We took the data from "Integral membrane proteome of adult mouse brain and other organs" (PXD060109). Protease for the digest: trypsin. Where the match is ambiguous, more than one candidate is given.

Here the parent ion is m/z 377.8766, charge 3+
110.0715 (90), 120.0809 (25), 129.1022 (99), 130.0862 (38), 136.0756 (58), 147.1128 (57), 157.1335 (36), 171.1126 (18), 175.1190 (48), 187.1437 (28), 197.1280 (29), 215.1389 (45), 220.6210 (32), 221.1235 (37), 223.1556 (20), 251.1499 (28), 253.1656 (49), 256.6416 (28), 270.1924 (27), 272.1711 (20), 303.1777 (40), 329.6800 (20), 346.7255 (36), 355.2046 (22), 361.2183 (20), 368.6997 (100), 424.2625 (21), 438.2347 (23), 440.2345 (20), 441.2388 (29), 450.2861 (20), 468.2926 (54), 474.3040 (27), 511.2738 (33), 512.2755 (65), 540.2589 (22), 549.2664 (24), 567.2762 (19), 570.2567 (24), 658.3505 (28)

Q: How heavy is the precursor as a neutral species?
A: Multiplying (m/z − 1.00728) by 3 gives a neutral mass of 1130.608 Da.

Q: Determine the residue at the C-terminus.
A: Lysine, K.

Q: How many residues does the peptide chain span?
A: 9 amino acid residues.

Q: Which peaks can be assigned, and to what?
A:
ion	m/z
y1 +K	147.1128
y3 +YQ	438.2347
y4 +E	567.2762
b2 +IR	270.1924
b4 +PT	468.2926
y1-H2O	129.1022
y1-NH3	130.0862
y4-H2O	549.2664
b2-NH3	253.1656
b3-H2O 2+	175.1190
b4-H2O	450.2861
imm. Y	136.0756

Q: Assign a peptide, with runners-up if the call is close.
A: IRPTPEYQK [0.99]

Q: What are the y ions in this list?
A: y1, y3 and y4.

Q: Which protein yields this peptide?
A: Alkyldihydroxyacetonephosphate synthase, peroxisomal (Agps, Q8C0I1), residues 368 to 376.